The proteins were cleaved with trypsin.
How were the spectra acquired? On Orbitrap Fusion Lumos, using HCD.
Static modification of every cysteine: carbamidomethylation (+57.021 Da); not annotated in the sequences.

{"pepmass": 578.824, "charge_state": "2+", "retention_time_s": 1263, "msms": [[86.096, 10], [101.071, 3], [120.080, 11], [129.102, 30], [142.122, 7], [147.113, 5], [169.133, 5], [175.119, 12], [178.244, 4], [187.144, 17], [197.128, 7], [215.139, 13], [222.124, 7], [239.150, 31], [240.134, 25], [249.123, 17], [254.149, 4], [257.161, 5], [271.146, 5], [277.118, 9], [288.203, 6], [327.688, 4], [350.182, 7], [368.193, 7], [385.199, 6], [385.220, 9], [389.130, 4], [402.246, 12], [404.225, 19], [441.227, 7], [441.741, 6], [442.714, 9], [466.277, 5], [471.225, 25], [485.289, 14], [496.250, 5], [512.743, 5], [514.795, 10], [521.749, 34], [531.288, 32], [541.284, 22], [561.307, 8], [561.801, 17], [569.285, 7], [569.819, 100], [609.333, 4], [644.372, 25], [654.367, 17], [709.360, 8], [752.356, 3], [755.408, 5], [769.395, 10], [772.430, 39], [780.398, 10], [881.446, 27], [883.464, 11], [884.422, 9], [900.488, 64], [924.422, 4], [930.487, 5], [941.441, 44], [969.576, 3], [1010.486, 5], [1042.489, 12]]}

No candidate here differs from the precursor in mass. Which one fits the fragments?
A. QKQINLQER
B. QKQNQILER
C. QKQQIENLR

Best fit: C
b and y ions matched: 6 for A, 6 for B and 11 for C.

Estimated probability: 99%
Assigned peaks:
ion	m/z
y1 +R	175.119
y2 +L	288.203
y3 +N	402.246
y4 +E	531.288
y5 +I	644.372
y6 +Q	772.430
y7 +Q	900.488
y8²⁺ +K	514.795
b2 +QK	257.161
b3 +Q	385.220
b6 +QIE	755.408
y7-NH3	883.464
y7-H2O²⁺	441.741
b2-H2O	239.150
b2-NH3	240.134
b3-NH3	368.193
b4-NH3	496.250
b5-NH3	609.333
a1	101.071
p-H2O²⁺	569.819
immonium L/I	86.096